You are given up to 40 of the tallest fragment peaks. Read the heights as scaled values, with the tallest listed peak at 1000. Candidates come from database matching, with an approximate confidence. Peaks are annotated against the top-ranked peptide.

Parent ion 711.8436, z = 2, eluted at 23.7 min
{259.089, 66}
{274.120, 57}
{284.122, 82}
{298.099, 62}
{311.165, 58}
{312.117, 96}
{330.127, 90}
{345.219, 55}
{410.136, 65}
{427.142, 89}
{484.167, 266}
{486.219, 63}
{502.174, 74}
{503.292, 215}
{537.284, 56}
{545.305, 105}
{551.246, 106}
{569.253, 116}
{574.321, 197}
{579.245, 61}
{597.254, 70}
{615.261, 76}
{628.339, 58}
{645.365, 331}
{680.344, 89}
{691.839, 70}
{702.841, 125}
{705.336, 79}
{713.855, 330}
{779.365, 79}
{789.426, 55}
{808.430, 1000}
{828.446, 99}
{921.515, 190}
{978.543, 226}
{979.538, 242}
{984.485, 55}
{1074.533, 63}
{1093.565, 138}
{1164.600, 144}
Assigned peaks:
345.219	y3
503.292	y5
574.321	y6
645.365	y7
808.430	y8
921.515	y9
978.543	y10
1093.565	y11
1164.600	y12
259.089	b2
330.127	b3
502.174	b5
615.261	b6
628.339	y7-NH3
312.117	b3-H2O
427.142	b4-H2O
484.167	b5-H2O
597.254	b6-H2O
702.841	precursor-H2O²⁺
979.538	y10 isotope
Leading candidate: EEADGIYAASAGLR
Probability: 0.99
Modified residues: none
Formula: C60H95N17O23
Cleavages seen: 9 of 13
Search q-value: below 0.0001

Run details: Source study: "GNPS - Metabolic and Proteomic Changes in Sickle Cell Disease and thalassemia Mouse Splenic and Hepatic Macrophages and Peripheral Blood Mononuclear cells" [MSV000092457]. The material is from Mus musculus. Proteolysis: trypsin. Acquisition instrument: timsTOF Pro 2.